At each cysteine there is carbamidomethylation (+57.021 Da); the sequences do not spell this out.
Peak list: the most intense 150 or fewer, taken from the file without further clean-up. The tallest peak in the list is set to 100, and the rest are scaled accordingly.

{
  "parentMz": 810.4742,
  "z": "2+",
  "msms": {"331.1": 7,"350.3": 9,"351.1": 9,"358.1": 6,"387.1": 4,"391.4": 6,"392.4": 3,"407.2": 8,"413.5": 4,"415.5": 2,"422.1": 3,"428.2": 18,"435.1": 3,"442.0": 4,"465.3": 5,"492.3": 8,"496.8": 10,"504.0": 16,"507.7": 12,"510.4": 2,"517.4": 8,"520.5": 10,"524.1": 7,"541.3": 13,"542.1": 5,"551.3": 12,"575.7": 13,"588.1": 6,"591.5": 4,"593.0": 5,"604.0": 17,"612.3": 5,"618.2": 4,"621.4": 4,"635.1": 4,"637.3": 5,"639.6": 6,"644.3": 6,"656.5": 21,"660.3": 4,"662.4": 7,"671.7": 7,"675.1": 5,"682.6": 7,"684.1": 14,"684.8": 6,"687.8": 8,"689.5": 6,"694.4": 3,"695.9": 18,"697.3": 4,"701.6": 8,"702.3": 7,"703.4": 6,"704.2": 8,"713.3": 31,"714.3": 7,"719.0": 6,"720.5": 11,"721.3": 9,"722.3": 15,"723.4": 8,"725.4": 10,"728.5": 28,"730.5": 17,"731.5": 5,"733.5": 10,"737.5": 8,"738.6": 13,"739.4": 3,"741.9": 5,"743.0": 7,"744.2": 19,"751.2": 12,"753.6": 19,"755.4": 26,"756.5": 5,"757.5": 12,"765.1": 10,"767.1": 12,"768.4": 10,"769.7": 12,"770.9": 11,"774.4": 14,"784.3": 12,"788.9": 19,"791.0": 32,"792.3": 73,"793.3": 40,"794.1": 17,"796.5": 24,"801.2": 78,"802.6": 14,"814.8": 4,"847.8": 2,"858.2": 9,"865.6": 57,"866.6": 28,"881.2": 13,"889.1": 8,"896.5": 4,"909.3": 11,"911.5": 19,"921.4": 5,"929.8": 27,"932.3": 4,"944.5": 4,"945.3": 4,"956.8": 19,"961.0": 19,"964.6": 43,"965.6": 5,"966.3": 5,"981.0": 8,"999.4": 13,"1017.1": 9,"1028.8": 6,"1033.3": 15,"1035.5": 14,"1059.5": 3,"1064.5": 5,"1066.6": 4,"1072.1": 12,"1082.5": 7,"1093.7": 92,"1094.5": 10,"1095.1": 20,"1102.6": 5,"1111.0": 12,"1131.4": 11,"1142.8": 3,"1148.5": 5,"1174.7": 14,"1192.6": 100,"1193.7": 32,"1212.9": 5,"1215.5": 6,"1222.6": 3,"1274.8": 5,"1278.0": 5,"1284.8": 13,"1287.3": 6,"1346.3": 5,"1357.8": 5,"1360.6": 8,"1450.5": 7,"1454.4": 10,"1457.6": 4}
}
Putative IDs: {"TLNVVEVPTFLFIK": "almost certain, 99%"}
Molecular formula: C79H126N16O20; Observed mass: 1618.934 Da
Assignments:
| m/z | ion |
|---|---|
| 1192.6 | y10 |
| 1093.7 | y9 |
| 801.2 | precursor-18^2 |
| 865.6 | y7 |
| 964.6 | y8 |
| 1193.7 | y10 isotope |
| 866.6 | y7 isotope |
| 755.4 | b7 |
| 656.5 | b6 |
| 428.2 | b4 |
| 1174.7 | y10-18 |
| 520.5 | y4 |
| 737.5 | b7-18 |
| 756.5 | b7 isotope |
| 965.6 | y8 isotope |
| 1274.8 | y11-17 |
| 510.4 | b5-17 |

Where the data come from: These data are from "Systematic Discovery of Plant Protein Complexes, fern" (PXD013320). The sample material stems from Ceratopteris richardii. Experimental condition: run type: fraction series; material: frond extract; extract: native extract, size exclusion chromatography. The protein sample was treated with trypsin for digestion. Recorded on Orbitrap Fusion. Low-resolution MS/MS; allow 0.5 m/z on fragment masses.